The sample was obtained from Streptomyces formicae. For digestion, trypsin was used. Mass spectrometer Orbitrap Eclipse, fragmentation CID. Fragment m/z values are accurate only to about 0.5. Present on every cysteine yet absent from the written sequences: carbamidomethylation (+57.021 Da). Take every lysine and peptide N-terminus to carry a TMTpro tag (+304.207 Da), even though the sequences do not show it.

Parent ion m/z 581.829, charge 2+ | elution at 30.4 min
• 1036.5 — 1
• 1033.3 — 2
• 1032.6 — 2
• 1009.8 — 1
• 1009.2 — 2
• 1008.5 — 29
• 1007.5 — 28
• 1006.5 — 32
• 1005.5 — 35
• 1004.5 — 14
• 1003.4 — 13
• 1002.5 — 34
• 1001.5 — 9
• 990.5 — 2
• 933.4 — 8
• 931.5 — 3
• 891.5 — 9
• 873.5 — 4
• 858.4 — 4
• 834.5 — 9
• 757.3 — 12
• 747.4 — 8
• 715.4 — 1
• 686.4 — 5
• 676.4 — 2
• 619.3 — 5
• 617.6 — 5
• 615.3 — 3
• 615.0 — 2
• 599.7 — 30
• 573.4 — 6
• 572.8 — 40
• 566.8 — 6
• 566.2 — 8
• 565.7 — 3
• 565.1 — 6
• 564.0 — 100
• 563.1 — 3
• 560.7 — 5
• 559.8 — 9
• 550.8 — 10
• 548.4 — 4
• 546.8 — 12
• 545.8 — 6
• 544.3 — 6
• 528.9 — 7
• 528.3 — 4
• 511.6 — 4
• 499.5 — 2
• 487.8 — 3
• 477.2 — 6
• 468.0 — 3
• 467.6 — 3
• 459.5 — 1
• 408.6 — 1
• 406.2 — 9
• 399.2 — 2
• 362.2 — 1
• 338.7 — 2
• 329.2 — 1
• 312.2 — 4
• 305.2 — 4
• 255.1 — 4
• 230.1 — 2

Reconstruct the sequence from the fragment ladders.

The precursor has m/z 581.829 and charge 2+, which gives a neutral mass of 1161.643 Da.

Beginning at water plus a proton (19.018), read the y ions from the C-terminus:
y? 329.2: +310.2 = a gap (could be F + Y, or M(+15.99) + Y, in either order)
y? 544.3: +215.1 = a gap (could be N + T, or Q + S, in either order)
y? 615.3: +71.0 = A
y? 686.4: +71.1 = A
y? 757.3: +70.9 = A
From the end of the y ladder to the whole peptide (MH+): 405.4 = T with the terminal +304.21

Reading from the N-terminal end, the b series starts at a proton (1.007):
b1 406.2: +405.2 = T with the terminal +304.21
b2 477.2: +71.0 = A
b3 548.4: +71.2 = A
b4 619.3: +70.9 = A
b5 676.4: +57.1 = G
b6 747.4: +71.0 = A
b7 834.5: +87.1 = S
b8 891.5: +57.0 = G
From: last b ion; to: whole peptide (MH+ - H2O); difference: 253.1 = a gap (could be P + R, in either order)

Reading, N- to C-terminus: TAAAGASG(253.1 Da) (unresolved stretches are given as masses).

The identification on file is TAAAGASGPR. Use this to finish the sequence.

253.1: PR, 253.154 by calculation
Its calculated mass is 1161.643 Da, and the precursor gives 1161.643.

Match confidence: 99%
Matched peaks: 255.1 (y2-NH3) | 312.2 (y3-NH3) | 329.2 (y3) | 399.2 (y4-NH3) | 406.2 (b1) | 477.2 (b2) | 544.3 (y6) | 548.4 (b3) | 572.8 (parent-H2O++) | 615.3 (y7) | 619.3 (b4) | 676.4 (b5) | 686.4 (y8) | 747.4 (b6) | 757.3 (y9) | 834.5 (b7) | 873.5 (b8-H2O) | 891.5 (b8)